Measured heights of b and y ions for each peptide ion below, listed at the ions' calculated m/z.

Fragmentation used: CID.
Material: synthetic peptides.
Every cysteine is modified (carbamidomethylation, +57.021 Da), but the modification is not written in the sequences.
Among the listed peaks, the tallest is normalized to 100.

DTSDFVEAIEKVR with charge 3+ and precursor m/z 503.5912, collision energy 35
175.119 1 y1
201.645 1 y3(2+)
217.082 14 b2
266.166 1 y4(2+)
274.187 1 y2
304.114 1 b3
322.708 1 y5(2+)
358.227 6 y6(2+)
402.282 1 y3
419.141 2 b4
531.325 2 y4
545.816 13 y9(2+)
566.209 1 b5
603.330 17 y10(2+)
618.293 1 b11(2+)
644.409 1 y5
646.846 100 y11(2+)
665.278 1 b6
667.827 1 b12(2+)
697.370 1 y12(2+)
715.446 1 y6
794.320 1 b7
844.489 1 y7
865.357 1 b8
943.557 1 y8
978.441 1 b9
1090.625 1 y9
1107.484 1 b10
1205.652 1 y10
1235.579 1 b11

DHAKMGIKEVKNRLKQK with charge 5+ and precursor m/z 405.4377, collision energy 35
127.050 1 b2(2+)
135.094 1 y3(3+)
138.089 1 y2(2+)
147.113 2 y1
195.093 1 b5(3+)
202.137 1 y3(2+)
226.616 2 b4(2+)
253.093 18 b2
275.171 1 y2
292.136 1 b5(2+)
320.647 1 b6(2+)
324.130 7 b3
336.729 1 y5(2+)
337.508 2 b9(3+)
338.557 100 y8(3+)
370.531 4 b10(3+)
377.189 6 b7(2+)
381.572 2 y9(3+)
393.751 28 y6(2+)
424.270 3 y10(3+)
441.237 7 b8(2+)
452.225 6 b4
457.798 9 y7(2+)
503.277 1 b13(3+)
505.758 32 b9(2+)
507.333 10 y8(2+)
516.350 15 y4
524.652 15 y13(3+)
555.292 1 b10(2+)
567.350 1 y14(3+)
571.854 6 y9(2+)
583.670 4 b15(3+)
591.029 1 y15(3+)
619.340 1 b11(2+)
635.901 3 y10(2+)
640.287 2 b6
672.452 1 y5
676.361 1 b12(2+)
720.954 1 y12(2+)
753.371 1 b7
754.412 1 b13(2+)
786.474 1 y13(2+)
786.494 1 y6
850.522 1 y14(2+)
881.466 1 b8
914.589 1 y7
1013.658 1 y8

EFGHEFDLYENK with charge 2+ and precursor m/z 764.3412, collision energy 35
261.156 34 y2
277.118 2 b2
374.158 1 b6(2+)
390.198 19 y3
391.190 3 y6(2+)
471.199 16 b4
529.245 2 y8(2+)
553.262 45 y4
569.746 3 b9(2+)
597.775 51 y9(2+)
600.241 30 b5
626.286 86 y10(2+)
634.267 4 b10(2+)
666.346 100 y5
691.288 8 b11(2+)
699.820 86 y11(2+)
747.310 67 b6
781.373 36 y6
862.337 56 b7
928.441 83 y7
975.421 30 b8
1057.484 87 y8
1138.484 32 b9
1194.543 7 y9
1251.564 20 y10
1267.527 38 b10
1381.570 15 b11
1398.632 1 y11